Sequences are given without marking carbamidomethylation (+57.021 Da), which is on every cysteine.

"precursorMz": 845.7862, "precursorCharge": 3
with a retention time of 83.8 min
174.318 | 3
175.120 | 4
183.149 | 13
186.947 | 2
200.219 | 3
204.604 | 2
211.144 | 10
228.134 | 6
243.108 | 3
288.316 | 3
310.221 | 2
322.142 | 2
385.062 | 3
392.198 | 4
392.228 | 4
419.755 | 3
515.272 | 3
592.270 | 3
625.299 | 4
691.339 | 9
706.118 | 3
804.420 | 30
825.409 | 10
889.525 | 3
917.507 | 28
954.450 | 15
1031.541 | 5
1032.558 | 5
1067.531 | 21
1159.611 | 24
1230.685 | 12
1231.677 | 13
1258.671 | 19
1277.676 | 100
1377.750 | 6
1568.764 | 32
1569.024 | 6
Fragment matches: y1 175.12, y5 625.30, y7 825.41, y8 954.45, y9 1067.53, y11 1277.68, b5 691.34, b6 804.42, b7 917.51, b8 1031.54, b9 1159.61, b10 1258.67, a10 1230.69, int(PI-CO) 183.15, int(PI) 211.14, int(LN) 228.13, int(NQ) 243.11, int(SAY) 322.14
Suggested sequence: RLYEELLNQVPILESLSAYER (confident)
Mods: none; Theoretical neutral mass: 2534.3381 Da; Share of listed intensity explained: 75%; Organism: Schistosoma mansoni; Observed mass: 2534.337 Da

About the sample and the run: The sample was obtained from Schistosoma mansoni. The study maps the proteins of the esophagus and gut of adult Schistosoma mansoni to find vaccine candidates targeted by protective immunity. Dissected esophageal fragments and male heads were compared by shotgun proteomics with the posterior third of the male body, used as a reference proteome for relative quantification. Sample details: material: esophageal fragment; time: adult, 45 days after mouse infection. The digest was prepared with trypsin.